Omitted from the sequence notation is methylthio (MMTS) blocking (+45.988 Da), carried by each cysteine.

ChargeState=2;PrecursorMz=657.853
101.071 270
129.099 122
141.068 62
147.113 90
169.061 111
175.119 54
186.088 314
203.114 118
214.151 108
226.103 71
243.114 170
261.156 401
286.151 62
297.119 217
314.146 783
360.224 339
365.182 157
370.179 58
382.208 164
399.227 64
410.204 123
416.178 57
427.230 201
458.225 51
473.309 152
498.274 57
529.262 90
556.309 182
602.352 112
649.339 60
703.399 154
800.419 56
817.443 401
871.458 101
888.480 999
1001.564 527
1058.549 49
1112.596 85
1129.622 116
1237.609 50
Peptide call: ANQLANTEIVNK
Estimated confidence: 0.99
PTMs: none
Monoisotopic mass: 1313.6939 Da
Explained intensity: 81%
Bonds covered: 10 of 11
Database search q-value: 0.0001
Precursor neutral mass: 1313.691 Da
Cleavage: one end was not made by the enzyme
Peaks accounted for: 101.071 (Q immonium), 147.113 (y1), 169.061 (b2-NH3), 186.088 (b2), 261.156 (y2), 286.151 (a3), 297.119 (b3-NH3), 314.146 (b3), 360.224 (y3), 410.204 (b4-NH3), 416.178 (internal-ANTE), 427.230 (b4), 458.225 (internal-NTEI), 473.309 (y4), 556.309 (y10-H2O^2), 602.352 (y5), 649.339 (prec-NH3^2), 703.399 (y6), 800.419 (y7-NH3), 817.443 (y7), 871.458 (y8-NH3), 888.480 (y8), 1001.564 (y9), 1112.596 (y10-NH3), 1129.622 (y10)

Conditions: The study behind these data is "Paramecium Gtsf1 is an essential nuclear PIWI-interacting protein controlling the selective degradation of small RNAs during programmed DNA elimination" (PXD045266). Sample species: Paramecium triaurelia. Sample conditions: strain: 51; material: whole cells; time: about 1.5 h before onset of autogamy; extract: anti-FLAG immunoprecipitation. Peptides were generated by digestion with trypsin. The mass spectrometer was LTQ Orbitrap Elite.